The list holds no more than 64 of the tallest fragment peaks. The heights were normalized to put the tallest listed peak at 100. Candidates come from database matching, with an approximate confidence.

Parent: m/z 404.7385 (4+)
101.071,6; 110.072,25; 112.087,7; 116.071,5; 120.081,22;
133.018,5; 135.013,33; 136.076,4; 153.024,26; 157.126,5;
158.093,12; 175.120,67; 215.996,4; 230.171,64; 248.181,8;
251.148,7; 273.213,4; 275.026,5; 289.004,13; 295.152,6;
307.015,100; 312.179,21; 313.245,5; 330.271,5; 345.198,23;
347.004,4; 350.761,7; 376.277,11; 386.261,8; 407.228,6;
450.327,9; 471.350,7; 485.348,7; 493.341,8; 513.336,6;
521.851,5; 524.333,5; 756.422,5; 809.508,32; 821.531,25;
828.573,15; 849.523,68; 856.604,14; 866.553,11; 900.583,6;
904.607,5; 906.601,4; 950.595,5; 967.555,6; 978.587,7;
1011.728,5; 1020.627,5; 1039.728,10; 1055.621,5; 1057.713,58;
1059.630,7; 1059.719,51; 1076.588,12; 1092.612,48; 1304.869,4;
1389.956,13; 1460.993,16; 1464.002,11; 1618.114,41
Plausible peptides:
1. [+229.1629]-DFK[+229.1629]QDVLHR (near certain)
PTMs: a TMT 6/10/11-plex tag on the N-terminus and a TMT 6/10/11-plex tag on K3
Chemical formula: C67[13C]8H120N18[15N]2O19
Bond coverage: 5 of 8
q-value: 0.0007
Observed mass: 1614.925 Da
Peak annotations: 175.120 y1 | 312.179 y2 | 524.333 y4 | 345.198 b1 | 849.523 b3 | 1092.612 b5 | 158.093 y1-NH3 | 295.152 y2-NH3 | 821.531 a3 | 101.071 imm Q | 110.072 imm H | 112.087 imm R-NH3 | 120.081 imm F | 230.171 intact tag

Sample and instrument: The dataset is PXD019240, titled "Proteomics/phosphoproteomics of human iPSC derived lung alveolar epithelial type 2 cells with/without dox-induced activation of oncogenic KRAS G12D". Origin (species): Homo sapiens. Conditions of this sample: strain: iPSC line with NKX2-1 GFP and SFTPC tdTomato reporters; material: iPSC-derived alveolar epithelial type 2 cells; genotype: doxycycline-inducible KRAS G12D in AAVS1; extract: whole proteome; tmt mix: doxycycline vs vehicle. The digesting enzyme was trypsin. The mass spectrometer used for acquisition was Q Exactive HF-X. These are deconvoluted peaks, so an ion of higher charge, the precursor included, can appear at its 1+ m/z.